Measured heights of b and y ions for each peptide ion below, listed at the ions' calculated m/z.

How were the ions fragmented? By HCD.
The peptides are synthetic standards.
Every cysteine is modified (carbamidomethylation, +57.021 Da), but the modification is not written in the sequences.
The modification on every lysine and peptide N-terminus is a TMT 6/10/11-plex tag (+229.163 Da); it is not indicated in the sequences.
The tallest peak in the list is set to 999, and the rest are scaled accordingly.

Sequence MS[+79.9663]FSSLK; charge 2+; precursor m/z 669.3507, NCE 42
332.216 20 y4^2+
361.211 689 b1
376.276 999 y1
489.360 280 y2
528.209 20 b2
576.392 260 y3
663.424 260 y4
810.492 140 y5

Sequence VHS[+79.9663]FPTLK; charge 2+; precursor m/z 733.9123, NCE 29
329.239 979 b1
376.276 529 y1
466.298 480 b2
489.360 120 y2
569.797 150 y7^2+
590.407 70 y3
687.460 999 y4
834.529 559 y5
1001.527 60 y6
1138.586 60 y7

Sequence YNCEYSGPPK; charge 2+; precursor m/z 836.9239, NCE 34
376.276 569 y1
393.234 639 b1
473.328 480 y2
507.276 380 b2
570.381 999 y3
627.403 759 y4
667.307 160 b3
714.435 500 y5
796.350 460 b4
877.498 250 y6
959.413 210 b5
1006.541 70 y7
1046.445 150 b6
1103.467 230 b7
1166.571 30 y8
1280.614 50 y9